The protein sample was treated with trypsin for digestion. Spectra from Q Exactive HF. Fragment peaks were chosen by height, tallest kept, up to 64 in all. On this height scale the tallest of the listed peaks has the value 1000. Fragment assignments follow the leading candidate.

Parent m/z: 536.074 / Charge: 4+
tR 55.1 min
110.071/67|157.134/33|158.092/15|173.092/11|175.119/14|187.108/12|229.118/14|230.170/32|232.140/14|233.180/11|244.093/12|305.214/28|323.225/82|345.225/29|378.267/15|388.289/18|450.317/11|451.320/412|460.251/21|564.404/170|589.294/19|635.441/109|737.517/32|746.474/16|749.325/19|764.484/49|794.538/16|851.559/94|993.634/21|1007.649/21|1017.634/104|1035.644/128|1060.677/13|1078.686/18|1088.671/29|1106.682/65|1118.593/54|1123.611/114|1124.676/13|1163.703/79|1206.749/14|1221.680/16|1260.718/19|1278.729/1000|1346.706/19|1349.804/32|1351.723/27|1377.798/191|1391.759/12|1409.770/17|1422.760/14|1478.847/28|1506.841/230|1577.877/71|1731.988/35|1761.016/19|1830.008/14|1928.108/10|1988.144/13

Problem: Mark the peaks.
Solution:
451.320  y1
564.404  y2
635.441  y3
764.484  y4
737.517  b1
794.538  b2
851.559  b3
1035.644  b5
1106.682  b6
1163.703  b7
1278.729  b8
1377.798  b9
1506.841  b10
1577.877  b11
746.474  y4-H2O
1017.634  b5-H2O
1088.671  b6-H2O
1260.718  b8-H2O
1007.649  a5
1078.686  a6
1349.804  a9
1478.847  a10
229.118  internal VE
244.093  internal AGD
305.214  tag ion

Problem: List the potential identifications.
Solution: (+304.21)-K(+304.21)GGPSAGDVEAIK(+304.21) - 0.99